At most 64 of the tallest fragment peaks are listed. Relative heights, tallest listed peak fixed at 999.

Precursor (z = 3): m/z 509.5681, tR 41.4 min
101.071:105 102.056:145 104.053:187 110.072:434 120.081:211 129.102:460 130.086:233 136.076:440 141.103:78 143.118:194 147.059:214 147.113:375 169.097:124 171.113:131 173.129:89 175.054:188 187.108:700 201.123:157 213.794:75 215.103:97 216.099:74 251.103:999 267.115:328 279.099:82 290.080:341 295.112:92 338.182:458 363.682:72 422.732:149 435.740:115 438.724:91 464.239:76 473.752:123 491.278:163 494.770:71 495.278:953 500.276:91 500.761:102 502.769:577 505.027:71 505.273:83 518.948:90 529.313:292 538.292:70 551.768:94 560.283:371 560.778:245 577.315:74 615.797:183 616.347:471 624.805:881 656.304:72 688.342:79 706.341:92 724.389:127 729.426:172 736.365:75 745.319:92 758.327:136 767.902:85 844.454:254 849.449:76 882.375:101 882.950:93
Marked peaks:
102.06 → imm E
104.05 → imm M
129.10 → y1-H2O
130.09 → y1-NH3
136.08 → imm Y
147.11 → y1
187.11 → y2-NH3
251.10 → a2
279.10 → b2
491.28 → y4
502.77 → y8++
551.77 → y9-NH3++
560.28 → y9++
615.80 → y10-H2O++
624.81 → y10++
706.34 → y11++
Possible peptides:
- DYEDLREDMRGK | firm
Chemical formula: C62H99N19O24S
Calculated monoisotopic mass: 1525.6831 Da
Matched intensity: 43%
Backbone bonds with an ion: 6 of 11
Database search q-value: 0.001
From protein: Laminin subunit gamma-1 (Lamc1, P02468)
Location: 1304-1315
Neutral mass: 1525.682 Da
Stretches of unproven order: L5-D8, M9-G11

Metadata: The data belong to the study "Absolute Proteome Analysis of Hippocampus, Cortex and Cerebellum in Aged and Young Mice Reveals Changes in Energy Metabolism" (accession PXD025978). This sample is of Mus musculus origin. Sample details: strain: C57BL/10J; extract: SDS lysate, MED FASP LysC and trypsin digest. For digestion, trypsin was used. Instrument and fragmentation method: Q Exactive HF, HCD.